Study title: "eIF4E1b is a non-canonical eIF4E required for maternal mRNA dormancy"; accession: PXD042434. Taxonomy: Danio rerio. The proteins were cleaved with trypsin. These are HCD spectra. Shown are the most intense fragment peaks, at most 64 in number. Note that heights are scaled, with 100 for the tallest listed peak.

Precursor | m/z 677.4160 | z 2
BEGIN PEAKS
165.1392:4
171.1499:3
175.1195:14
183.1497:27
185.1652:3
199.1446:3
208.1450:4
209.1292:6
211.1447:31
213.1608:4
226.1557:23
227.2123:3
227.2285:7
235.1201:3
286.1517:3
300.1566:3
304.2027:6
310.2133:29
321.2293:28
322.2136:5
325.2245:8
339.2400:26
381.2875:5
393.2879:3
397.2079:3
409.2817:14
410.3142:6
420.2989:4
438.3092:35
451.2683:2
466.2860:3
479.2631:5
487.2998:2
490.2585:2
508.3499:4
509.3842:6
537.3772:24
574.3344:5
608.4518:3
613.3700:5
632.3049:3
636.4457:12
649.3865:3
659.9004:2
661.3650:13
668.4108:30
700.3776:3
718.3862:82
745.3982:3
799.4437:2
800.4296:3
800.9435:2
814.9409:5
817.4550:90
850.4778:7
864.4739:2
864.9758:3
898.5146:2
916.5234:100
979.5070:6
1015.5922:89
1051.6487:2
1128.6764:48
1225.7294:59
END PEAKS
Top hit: KPIVVVGSSALQR (prob. 99%)
Modified residues: none
Molecular formula: C60H108N18O17
Explained intensity: 90%
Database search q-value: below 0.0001
Species: Danio rerio
Labelled peaks:
- 916.5234: y9
- 817.4550: y8
- 1015.5922: y10
- 718.3862: y7
- 1225.7294: y12
- 1128.6764: y11
- 438.3092: b4
- 211.1447: int(PI)
- 668.4108: parent-H2O^2
- 310.2133: b6-NH3^2
- 321.2293: b3-H2O
- 183.1497: int(PI-CO)
- 339.2400: b3
- 537.3772: b5
- 226.1557: b2
- 409.2817: int(PIVV)
- 175.1195: y1
- 661.3650: y6
- 636.4457: b6
- 509.3842: a5
- 209.1292: b2-NH3
- 410.3142: a4
- 322.2136: b3-NH3
- 574.3344: y5
- 613.3700: y12^2
- 420.2989: b4-H2O
- 208.1450: b2-H2O
- 213.1608: int(IV)
- 508.3499: int(PIVVV)
- 185.1652: int(IV-CO)
- 608.4518: a6
- 286.1517: y2-NH3
- 199.1446: int(VV)
- 800.4296: y8-NH3
- 171.1499: int(VV-CO)
- 700.3776: y7-H2O
- 799.4437: y8-H2O
- 487.2998: y4
- 1051.6487: b11
- 898.5146: y9-H2O